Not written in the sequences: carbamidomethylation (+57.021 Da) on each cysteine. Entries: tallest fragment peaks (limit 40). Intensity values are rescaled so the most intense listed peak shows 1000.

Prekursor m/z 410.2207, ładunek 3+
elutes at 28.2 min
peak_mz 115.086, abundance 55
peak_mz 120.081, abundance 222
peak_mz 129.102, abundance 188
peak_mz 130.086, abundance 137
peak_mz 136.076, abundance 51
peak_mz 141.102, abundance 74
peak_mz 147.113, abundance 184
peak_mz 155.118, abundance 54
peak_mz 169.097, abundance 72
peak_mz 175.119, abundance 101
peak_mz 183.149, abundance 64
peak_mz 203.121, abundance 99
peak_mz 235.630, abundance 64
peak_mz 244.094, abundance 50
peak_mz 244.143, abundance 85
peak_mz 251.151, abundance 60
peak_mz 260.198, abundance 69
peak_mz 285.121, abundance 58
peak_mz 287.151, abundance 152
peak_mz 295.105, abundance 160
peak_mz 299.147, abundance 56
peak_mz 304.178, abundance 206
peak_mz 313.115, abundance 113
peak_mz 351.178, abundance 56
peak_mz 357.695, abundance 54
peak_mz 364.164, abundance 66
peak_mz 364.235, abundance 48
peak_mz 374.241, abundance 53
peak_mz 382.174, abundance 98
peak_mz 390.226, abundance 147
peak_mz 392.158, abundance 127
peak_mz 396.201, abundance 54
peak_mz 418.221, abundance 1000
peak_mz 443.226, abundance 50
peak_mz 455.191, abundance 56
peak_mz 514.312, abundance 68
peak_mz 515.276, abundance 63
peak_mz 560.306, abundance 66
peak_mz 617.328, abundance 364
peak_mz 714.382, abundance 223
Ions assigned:
147.113,y1
260.198,y2
374.241,y3
560.306,y5
617.328,y6
714.382,y7
357.695,y7++
304.178,b2
418.221,b3
515.276,b4
129.102,y1-H2O
130.086,y1-NH3
287.151,b2-NH3
390.226,a3
244.094,internal EN
455.191,internal PGGEN
120.081,imm F
Rank 1: FRNPPGGENLK, confident
Chemical formula: C54H85N17O16
Theoretical neutral mass: 1227.6360 Da
Mass error: +3.5 ppm
Source protein: Cell cycle control protein (TMEM30A, A0A6J2DZH0)
Organism: Zalophus californianus
Neutral mass: 1227.640 Da

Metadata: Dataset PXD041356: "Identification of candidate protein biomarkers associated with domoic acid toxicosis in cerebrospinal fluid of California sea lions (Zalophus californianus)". organism=Zalophus californianus. Conditions of this sample: material: cerebrospinal fluid; setting: stranded animals in rehabilitation, collected post-mortem. The proteins had been digested by trypsin. For these measurements the instrument was Orbitrap Fusion Lumos.